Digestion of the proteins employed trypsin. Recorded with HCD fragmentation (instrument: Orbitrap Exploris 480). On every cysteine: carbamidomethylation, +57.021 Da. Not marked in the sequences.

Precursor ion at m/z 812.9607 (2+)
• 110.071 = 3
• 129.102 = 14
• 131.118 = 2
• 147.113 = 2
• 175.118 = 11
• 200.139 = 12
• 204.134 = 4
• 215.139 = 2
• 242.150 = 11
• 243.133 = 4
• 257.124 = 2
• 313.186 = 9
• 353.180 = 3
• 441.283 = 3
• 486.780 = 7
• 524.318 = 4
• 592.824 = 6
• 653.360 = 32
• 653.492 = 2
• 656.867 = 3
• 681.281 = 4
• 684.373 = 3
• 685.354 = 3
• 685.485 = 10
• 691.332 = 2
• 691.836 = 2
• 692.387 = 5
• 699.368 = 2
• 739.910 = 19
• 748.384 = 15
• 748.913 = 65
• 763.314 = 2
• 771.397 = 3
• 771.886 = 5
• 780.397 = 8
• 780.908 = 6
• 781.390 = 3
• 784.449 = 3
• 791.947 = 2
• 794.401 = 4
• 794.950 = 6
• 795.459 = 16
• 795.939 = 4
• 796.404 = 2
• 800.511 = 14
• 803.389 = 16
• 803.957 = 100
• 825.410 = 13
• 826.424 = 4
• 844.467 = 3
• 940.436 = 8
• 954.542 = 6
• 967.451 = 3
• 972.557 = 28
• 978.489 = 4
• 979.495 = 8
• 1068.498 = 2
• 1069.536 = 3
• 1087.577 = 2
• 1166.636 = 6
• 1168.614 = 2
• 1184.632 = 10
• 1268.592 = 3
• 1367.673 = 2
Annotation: 147.113 [y1 +K], 685.485 [y5], 800.511 [y6 +D], 972.557 [y8 +GD], 486.780 [y8++], 1087.577 [y9 +N(+0.98)], 1184.632 [y10 +P], 592.824 [y10++], 656.867 [y11++ +K], 692.387 [y12++ +A], 242.150 [b2 +LQ], 313.186 [b3 +A], 441.283 [b4 +K], 653.360 [b6 +PN(+0.98)], 825.410 [b8 +GD], 940.436 [b9 +D], 739.910 [b13++], 129.102 [y1-H2O], 954.542 [y8-H2O], 1166.636 [y10-H2O], 803.957 [precursor-H2O++], 200.139 [internal AK]
Proposed peptide: LQAKPN(+0.98)GDDRLLRK, probability 0.99
Matched intensity: 56%
Bond coverage: 8 of 13
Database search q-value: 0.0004
Taxon: Bacteroides intestinalis
Precursor neutral mass: 1623.907 Da